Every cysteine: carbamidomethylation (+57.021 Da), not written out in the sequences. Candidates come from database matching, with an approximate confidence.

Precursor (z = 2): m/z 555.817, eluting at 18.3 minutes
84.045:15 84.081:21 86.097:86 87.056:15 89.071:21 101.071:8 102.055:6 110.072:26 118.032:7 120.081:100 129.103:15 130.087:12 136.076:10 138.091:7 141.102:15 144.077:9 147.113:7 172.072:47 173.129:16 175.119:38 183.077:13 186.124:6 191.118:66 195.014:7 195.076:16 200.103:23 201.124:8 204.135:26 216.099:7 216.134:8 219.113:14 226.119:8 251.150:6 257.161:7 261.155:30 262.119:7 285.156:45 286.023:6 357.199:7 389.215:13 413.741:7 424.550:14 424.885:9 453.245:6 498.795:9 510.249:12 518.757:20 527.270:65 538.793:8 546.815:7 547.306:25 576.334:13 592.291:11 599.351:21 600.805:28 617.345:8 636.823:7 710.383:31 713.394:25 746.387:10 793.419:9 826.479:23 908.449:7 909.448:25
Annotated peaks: -
Top hit: none found
Neutral mass: 1109.619 Da

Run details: The sample: method: data-dependent acquisition. Enzyme: trypsin. MS2 fragmentation method: HCD.